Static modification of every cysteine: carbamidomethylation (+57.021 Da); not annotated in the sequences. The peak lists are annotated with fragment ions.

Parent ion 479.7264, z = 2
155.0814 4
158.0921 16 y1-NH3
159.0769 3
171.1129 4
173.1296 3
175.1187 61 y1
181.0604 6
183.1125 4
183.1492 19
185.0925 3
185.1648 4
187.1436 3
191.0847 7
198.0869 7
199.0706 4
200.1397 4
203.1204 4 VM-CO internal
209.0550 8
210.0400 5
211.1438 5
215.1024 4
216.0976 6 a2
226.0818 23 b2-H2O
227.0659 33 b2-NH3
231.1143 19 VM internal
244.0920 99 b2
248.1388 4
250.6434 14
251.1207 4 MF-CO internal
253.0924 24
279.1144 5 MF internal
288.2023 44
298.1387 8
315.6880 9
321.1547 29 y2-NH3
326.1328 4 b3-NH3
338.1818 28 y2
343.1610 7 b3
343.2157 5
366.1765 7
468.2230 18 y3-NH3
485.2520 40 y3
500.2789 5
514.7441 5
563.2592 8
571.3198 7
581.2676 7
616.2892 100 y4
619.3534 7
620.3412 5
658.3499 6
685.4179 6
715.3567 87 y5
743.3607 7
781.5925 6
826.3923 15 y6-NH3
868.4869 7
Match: DQVMFYR
Chance of being right: 0.99
Alternatives: none found
PTMs: none
Chemical formula: C43H63N11O12S
Theoretical neutral mass: 957.4378 Da
Bond coverage: 5 of 6
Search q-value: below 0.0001
Protein: Pyruvate dehydrogenase E1 component (aceE, Q59637)
Position in protein: 545-551

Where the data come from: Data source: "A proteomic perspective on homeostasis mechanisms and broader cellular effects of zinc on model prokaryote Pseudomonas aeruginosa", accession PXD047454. The sample derives from Pseudomonas aeruginosa PAO1. The sample: material: cells; medium: M9 minimal medium; time: 16 h (mid-log phase). The proteins had been digested by trypsin. What were the spectra measured on? Q Exactive.